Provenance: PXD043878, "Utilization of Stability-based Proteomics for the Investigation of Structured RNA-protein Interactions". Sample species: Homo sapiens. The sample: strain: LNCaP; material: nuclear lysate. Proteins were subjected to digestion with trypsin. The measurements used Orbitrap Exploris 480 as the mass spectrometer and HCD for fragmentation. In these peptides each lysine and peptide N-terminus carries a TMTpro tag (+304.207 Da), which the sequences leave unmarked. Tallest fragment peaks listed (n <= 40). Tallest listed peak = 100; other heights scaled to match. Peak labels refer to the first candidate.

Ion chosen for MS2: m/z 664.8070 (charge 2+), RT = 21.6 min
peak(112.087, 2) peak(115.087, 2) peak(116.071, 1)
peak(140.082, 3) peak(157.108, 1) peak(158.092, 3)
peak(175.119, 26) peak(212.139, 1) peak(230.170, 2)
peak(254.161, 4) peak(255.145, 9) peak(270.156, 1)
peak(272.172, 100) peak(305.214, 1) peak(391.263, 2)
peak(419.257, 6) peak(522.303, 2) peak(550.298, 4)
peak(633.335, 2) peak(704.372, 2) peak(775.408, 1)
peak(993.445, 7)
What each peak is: y1 +R (175.119), y2 +P (272.172), b1 +N (419.257), b2 +M (550.298), y1-H2O (157.108), y1-NH3 (158.092), y2-H2O (254.161), y2-NH3 (255.145), b3-CH4SO (633.335), b4-CH4SO (704.372), b5-CH4SO (775.408), b7-CH4SO (993.445), a1 (391.263), a2 (522.303), Imm-R-NH3 (112.087), tag ion (305.214)
Potential peptides:
* NMM[+15.9949]AACDPR (0.95)
Modified residues: oxidation on M3; Calculated monoisotopic mass: 1327.6008 Da; Observed mass: 1327.599 Da; Residues the ladder does not order: M3-D7